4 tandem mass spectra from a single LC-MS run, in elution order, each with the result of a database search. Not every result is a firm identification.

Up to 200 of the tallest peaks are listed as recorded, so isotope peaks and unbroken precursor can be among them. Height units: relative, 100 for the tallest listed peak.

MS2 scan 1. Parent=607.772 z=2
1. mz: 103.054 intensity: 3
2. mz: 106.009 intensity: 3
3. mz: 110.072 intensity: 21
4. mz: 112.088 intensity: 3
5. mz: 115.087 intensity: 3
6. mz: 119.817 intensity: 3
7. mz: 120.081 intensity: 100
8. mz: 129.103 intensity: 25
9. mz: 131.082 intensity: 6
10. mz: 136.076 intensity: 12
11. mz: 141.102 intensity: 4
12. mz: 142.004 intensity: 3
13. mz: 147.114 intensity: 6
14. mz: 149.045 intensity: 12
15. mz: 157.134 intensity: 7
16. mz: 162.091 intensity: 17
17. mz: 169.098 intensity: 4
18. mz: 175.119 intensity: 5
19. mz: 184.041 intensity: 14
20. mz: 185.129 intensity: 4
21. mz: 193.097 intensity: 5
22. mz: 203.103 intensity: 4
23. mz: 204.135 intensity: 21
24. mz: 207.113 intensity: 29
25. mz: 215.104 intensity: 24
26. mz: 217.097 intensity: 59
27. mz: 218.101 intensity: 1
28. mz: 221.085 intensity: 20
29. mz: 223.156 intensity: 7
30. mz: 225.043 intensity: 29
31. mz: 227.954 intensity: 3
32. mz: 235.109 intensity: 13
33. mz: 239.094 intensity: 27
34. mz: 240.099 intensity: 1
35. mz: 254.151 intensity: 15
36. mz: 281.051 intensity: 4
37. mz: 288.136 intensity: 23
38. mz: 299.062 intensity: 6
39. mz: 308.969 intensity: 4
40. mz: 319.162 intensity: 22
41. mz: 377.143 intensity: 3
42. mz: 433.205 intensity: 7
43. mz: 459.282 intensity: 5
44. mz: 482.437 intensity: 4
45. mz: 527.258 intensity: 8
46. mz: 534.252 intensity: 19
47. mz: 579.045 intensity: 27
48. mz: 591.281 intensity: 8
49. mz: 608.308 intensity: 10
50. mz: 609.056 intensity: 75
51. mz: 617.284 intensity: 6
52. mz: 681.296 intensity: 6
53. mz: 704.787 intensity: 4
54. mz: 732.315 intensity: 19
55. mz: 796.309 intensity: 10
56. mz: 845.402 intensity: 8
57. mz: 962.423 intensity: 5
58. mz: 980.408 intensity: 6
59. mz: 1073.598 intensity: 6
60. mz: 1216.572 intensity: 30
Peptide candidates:
1. FSALDM[Oxidation]TNN[Deamidated]GK, 0.99
Fragment matches: 147.11 (y1), 204.14 (y2), 319.16 (y3), 433.21 (y4), 796.31 (y7), 235.11 (b2), 534.25 (b5), 681.30 (b6), 129.10 (y1-H2O), 732.32 (y7-CH4SO), 845.40 (y8-CH4SO), 962.42 (y9-H2O), 217.10 (b2-H2O), 288.14 (b3-H2O), 207.11 (a2), 157.13 (internal AL-CO), 185.13 (internal AL), 120.08 (immonium F), 218.10 (b2-H2O M+1)

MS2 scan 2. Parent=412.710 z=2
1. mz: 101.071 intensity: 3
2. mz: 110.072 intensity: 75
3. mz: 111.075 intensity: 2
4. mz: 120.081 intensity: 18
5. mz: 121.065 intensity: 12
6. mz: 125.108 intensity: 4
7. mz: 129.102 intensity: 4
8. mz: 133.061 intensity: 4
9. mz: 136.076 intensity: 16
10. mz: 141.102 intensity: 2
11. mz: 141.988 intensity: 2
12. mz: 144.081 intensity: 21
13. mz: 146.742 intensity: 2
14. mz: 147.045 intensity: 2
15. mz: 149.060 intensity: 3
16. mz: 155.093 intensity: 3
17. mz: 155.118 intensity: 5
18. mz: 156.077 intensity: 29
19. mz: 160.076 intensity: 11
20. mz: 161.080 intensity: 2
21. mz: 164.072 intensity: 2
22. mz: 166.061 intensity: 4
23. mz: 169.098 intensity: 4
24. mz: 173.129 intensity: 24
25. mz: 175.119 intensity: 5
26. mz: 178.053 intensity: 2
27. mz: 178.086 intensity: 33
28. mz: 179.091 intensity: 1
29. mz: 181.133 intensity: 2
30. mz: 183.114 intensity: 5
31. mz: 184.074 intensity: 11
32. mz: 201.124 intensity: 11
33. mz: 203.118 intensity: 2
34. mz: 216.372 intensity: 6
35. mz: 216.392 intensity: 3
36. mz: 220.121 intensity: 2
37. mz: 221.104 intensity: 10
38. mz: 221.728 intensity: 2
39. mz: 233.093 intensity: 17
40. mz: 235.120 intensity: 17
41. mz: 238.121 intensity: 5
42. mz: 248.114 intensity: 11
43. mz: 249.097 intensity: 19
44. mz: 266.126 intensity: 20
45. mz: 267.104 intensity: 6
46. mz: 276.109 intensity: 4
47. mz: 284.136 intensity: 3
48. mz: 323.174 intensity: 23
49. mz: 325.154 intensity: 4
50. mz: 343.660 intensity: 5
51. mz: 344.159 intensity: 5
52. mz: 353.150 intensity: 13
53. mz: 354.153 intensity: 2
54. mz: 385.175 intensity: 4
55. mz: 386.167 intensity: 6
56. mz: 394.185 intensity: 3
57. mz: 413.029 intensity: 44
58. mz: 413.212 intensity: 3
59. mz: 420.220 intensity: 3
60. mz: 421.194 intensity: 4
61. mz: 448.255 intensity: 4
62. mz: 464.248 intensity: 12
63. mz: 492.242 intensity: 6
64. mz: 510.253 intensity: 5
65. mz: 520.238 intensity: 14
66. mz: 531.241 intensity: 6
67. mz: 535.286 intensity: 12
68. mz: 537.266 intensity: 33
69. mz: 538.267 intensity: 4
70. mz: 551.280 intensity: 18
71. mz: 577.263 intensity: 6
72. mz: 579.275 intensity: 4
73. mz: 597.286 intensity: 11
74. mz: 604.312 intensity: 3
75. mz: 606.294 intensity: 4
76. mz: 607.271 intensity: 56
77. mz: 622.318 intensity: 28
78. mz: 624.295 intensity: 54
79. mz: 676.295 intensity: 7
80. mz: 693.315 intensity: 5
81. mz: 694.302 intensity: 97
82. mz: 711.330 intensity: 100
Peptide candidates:
1. ISSFS[Formyl]QK, 0.75
Fragment matches: 537.27 (y4), 624.30 (y5), 711.33 (y6), 201.12 (b2), 129.10 (y1-H2O), 520.24 (y4-NH3), 606.29 (y5-H2O), 607.27 (y5-NH3), 693.32 (y6-H2O), 694.30 (y6-NH3), 183.11 (b2-H2O), 173.13 (a2), 101.07 (immonium Q), 120.08 (immonium F), 538.27 (y4 M+1)

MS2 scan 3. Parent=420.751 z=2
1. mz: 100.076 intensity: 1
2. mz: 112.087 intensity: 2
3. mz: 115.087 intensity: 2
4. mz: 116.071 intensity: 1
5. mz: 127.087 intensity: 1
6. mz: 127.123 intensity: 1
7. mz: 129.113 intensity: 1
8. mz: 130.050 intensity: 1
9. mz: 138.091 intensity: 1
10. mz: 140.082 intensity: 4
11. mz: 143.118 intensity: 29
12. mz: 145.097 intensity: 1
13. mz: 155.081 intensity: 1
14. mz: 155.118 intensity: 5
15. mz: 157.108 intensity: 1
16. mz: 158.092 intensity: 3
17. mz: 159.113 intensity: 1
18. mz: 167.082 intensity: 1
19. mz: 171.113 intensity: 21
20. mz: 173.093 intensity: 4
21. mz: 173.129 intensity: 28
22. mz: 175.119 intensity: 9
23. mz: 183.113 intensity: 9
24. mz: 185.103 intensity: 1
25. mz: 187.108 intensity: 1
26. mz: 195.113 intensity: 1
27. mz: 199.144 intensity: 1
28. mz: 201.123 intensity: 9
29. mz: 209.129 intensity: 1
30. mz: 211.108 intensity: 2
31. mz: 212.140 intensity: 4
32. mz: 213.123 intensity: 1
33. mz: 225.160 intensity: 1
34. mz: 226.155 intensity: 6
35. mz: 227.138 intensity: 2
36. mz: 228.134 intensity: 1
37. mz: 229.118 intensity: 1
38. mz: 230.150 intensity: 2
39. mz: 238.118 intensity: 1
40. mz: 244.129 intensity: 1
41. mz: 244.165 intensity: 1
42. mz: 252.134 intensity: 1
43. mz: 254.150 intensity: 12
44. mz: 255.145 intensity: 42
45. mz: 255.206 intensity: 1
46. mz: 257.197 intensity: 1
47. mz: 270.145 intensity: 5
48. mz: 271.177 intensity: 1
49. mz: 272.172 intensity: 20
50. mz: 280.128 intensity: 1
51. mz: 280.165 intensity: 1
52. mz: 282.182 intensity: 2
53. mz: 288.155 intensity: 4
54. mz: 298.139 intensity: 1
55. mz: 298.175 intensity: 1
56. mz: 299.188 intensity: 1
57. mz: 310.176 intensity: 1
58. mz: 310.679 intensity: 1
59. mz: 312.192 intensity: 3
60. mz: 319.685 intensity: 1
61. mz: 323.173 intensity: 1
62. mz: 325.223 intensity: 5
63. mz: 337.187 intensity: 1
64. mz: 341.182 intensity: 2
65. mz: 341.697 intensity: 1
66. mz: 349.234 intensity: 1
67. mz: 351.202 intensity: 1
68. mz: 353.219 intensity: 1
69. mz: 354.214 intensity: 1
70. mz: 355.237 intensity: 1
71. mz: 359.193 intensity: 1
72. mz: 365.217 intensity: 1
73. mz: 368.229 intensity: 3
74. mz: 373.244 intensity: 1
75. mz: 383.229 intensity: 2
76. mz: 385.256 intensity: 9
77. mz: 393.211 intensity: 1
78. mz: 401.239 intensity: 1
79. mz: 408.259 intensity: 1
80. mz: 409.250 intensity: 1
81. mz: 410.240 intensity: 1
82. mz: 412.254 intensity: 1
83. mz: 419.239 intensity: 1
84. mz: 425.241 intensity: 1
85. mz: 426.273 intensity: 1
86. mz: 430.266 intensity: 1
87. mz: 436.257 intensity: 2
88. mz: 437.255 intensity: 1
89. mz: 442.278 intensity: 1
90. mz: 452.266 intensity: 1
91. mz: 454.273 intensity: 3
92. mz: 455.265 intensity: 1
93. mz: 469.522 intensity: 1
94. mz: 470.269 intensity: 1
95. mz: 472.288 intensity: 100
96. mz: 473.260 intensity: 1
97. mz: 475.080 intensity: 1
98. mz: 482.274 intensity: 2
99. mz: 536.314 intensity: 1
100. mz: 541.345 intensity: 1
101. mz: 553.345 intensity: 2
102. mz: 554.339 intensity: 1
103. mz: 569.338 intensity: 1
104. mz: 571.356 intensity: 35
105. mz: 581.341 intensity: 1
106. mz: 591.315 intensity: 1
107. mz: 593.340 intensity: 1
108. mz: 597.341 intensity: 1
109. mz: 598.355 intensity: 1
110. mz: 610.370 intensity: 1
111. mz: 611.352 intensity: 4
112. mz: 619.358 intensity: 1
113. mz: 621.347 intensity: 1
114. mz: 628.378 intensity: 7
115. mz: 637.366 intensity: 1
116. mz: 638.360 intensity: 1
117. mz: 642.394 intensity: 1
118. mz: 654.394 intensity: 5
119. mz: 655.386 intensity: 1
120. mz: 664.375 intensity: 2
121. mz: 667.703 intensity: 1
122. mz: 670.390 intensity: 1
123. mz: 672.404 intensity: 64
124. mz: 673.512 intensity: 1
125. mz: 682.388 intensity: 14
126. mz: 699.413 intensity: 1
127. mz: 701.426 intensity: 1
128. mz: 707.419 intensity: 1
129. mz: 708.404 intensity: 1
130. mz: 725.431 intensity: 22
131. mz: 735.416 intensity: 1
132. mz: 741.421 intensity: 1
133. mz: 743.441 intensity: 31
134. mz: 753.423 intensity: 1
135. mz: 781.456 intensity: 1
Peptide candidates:
1. PSLASLPR, 0.35
2. VAT[Formyl]GLVPR, 0.15
More than one peptide fits the precursor and some of the fragments.
Fragment matches, taking the likeliest candidate: 175.12 (y1), 272.17 (y2), 385.26 (y3), 472.29 (y4), 743.44 (y7), 298.18 (b3), 157.11 (y1-H2O), 158.09 (y1-NH3), 255.15 (y2-NH3), 368.23 (y3-NH3), 454.27 (y4-H2O), 455.27 (y4-NH3), 228.13 (y4-NH3++), 725.43 (y7-H2O), 167.08 (b2-H2O), 280.17 (b3-H2O), 351.20 (b4-H2O), 173.13 (internal SL-CO), 183.11 (internal SL-H2O), 201.12 (internal SL), 359.19 (internal SLAS), 112.09 (immonium R-NH3), 129.11 (immonium R)

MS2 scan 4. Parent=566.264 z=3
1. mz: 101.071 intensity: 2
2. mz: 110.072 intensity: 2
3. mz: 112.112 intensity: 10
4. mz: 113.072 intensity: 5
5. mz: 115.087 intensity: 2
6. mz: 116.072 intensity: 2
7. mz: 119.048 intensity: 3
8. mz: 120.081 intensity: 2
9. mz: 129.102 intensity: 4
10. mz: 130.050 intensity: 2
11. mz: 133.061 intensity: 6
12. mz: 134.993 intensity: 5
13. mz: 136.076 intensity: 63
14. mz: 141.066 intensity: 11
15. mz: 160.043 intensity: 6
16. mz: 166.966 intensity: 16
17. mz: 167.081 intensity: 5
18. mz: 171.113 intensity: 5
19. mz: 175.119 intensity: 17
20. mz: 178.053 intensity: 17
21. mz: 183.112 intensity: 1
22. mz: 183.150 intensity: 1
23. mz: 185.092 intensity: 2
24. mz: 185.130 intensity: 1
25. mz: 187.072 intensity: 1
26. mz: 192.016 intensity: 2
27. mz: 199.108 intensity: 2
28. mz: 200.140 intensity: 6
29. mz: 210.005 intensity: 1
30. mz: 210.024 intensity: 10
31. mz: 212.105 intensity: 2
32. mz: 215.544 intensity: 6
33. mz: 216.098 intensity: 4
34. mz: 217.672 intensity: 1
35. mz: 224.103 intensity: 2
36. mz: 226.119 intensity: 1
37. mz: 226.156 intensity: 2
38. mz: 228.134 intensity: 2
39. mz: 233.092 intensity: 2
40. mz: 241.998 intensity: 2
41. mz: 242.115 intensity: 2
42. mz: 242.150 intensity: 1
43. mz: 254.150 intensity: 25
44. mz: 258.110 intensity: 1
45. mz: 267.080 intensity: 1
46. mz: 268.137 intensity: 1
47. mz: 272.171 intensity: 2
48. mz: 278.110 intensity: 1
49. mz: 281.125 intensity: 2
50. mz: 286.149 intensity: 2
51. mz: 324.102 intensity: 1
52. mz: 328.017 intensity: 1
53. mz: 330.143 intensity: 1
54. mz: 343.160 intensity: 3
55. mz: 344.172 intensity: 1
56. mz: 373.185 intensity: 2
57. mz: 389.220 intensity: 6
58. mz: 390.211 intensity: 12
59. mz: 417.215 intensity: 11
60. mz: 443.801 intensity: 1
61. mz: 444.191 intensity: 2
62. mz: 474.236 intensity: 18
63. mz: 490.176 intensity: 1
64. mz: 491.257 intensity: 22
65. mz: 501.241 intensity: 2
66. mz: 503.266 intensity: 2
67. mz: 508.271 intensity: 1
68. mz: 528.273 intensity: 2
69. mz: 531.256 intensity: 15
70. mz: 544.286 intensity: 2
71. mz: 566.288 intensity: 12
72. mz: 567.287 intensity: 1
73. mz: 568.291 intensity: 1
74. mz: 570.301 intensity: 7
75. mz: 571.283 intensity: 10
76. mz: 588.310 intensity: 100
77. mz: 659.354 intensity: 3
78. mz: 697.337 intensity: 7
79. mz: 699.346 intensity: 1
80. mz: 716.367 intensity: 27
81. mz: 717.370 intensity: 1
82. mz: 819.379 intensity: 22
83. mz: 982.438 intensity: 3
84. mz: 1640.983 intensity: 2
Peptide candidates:
1. [+26.0157]-GGLYGGPSYCGAPTSQR, 0.40
Fragment matches: 175.12 (y1), 390.21 (y3), 491.26 (y4), 588.31 (y5), 659.35 (y6), 716.37 (y7), 819.38 (y8), 982.44 (y9), 141.07 (b2), 254.15 (b3), 417.22 (b4), 474.24 (b5), 531.26 (b6), 286.15 (y2-NH3), 373.19 (y3-NH3), 570.30 (y5-H2O), 571.28 (y5-NH3), 699.35 (y7-NH3), 697.34 (b8-H2O), 113.07 (a2), 226.16 (a3), 389.22 (a4), 167.08 (internal PS-H2O), 171.11 (internal GL), 185.09 (internal PS), 199.11 (internal PT), 212.11 (internal GGP), 216.10 (internal SQ), 224.10 (internal GPS-H2O), 226.12 (internal GAP), 242.12 (internal GPS), 267.08 (internal YC), 324.10 (internal YCG), 101.07 (immonium Q), 136.08 (immonium Y), 717.37 (y7 M+1)

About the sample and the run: Proteins were cut into peptides with trypsin. The measurements were made on Q Exactive HF.